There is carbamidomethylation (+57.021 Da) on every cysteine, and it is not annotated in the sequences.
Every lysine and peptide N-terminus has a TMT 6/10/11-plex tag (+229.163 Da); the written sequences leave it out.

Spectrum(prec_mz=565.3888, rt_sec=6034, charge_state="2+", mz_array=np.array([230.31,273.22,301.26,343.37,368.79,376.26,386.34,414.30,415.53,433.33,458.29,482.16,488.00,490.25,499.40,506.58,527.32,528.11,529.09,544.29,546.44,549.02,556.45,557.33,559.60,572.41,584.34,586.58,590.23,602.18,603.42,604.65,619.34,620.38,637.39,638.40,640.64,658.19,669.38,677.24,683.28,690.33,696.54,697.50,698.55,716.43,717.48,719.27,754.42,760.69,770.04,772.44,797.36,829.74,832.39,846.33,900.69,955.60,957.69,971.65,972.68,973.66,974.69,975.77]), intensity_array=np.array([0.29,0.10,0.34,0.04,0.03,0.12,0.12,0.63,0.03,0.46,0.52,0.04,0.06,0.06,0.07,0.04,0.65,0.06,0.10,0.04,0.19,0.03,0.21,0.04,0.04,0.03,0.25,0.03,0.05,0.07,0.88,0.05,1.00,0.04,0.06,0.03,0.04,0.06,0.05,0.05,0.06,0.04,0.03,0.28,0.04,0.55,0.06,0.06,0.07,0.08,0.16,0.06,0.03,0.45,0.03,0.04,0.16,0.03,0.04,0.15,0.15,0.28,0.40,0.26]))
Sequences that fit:
  ALLGLGK (99%)
Modifications: only the fixed ones
Chemical formula: C47[13C]8H98N10[15N]2O12
Bond coverage: 6 of 6
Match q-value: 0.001
Neutral mass: 1128.763 Da
Peaks accounted for:
273.22 → a1
301.26 → b1
376.26 → y1
386.34 → a2
414.30 → b2
433.33 → y2
499.40 → a3
527.32 → b3
546.44 → y3
584.34 → b4
603.42 → y4
697.50 → b5
698.55 → b5 iso1
716.43 → y5
717.48 → y5 iso1
754.42 → b6
829.74 → y6

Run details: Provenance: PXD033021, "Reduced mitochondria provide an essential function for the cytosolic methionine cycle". Source organism: Paratrimastix pyriformis. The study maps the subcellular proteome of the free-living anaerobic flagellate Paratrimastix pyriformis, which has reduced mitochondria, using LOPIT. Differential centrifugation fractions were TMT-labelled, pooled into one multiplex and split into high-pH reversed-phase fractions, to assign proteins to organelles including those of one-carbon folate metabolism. Sample conditions: material: cells; tmt channels: differential centrifugation subcellular fractions (LOPIT). The proteins underwent trypsin digestion. Fragmentation was carried out by CID, with Orbitrap Fusion as the instrument. The fragment scans are low resolution (about ±0.5 m/z).